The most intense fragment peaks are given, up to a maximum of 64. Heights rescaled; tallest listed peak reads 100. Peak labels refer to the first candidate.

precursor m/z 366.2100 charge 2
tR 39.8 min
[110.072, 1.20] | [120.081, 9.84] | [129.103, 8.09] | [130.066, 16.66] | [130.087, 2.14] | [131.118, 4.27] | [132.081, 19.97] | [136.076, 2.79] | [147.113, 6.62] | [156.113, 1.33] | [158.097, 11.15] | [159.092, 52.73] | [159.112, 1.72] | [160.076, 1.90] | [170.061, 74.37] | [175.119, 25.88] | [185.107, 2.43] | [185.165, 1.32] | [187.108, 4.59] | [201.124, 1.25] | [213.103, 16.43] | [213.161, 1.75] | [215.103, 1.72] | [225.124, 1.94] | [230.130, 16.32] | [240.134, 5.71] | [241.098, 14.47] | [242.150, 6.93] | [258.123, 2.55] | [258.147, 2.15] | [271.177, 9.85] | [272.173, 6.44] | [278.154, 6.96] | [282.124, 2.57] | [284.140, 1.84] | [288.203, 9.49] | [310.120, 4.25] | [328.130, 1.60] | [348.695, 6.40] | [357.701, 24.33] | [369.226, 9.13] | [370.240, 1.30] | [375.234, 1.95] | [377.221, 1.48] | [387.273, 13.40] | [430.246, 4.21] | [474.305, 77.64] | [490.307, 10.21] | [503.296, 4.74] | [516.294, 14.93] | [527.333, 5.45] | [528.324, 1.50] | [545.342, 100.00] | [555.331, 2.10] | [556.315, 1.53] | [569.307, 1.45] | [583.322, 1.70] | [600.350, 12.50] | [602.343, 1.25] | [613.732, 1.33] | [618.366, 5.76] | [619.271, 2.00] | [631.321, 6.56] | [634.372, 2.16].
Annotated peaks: 175.119 y1, 288.203 y2, 387.273 y3, 474.305 y4, 545.342 y5, 258.123 b2, 271.177 y2-NH3, 527.333 y5-H2O, 230.130 a2, 357.701 precursor-NH3++, 159.112 int(SV-CO), 185.165 int(VL-CO), 187.108 int(SV), 213.161 int(VL), 240.134 int(ASV-H2O), 258.147 int(ASV), 159.092 W immonium
Peptide call: WASVLR (45%); WASVIR (45%)
Measured neutral mass: 730.405 Da

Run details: The material is from Homo sapiens. Acquired with HCD fragmentation.